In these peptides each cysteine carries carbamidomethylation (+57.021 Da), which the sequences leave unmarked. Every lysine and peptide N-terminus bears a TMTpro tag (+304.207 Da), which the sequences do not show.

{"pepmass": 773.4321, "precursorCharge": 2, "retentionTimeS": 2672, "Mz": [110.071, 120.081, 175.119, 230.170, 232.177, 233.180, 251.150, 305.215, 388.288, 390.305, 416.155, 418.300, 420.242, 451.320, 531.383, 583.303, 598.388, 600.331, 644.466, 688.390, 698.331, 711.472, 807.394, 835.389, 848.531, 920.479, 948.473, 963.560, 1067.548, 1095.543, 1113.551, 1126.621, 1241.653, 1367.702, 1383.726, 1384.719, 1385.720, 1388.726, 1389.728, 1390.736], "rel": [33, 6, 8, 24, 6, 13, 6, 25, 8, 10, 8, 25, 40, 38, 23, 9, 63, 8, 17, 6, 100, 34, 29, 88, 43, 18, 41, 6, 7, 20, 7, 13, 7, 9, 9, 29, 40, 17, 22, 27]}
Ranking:
1. DYDHLFK, 99%
Mods: only the fixed ones
Monoisotopic mass: 1544.8484 Da
Error: +0.8 ppm
Bonds covered: 6 of 6
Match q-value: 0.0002
Residues whose order the peaks leave open: none
Annotation:
ion	m/z
b3+	698.33
b4+	835.39
y2+	598.39
y4+	848.53
b5+	948.47
b1+	420.24
y1+	451.32
y3+	711.47
H immonium	110.07
a4+	807.39
whole tag	305.22
b6+	1095.54
a5+	920.48
y6+	1126.62
b2+	583.30
YDH internal	416.16
a6+	1067.55
y5+	963.56
F immonium	120.08
HL internal	251.15

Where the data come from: This sample is of Homo sapiens origin. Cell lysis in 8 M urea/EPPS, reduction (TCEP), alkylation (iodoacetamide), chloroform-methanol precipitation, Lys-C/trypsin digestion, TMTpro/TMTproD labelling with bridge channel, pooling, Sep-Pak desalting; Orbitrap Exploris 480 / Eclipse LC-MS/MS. Enzyme used for proteolysis: trypsin. Fragment ions were generated by HCD.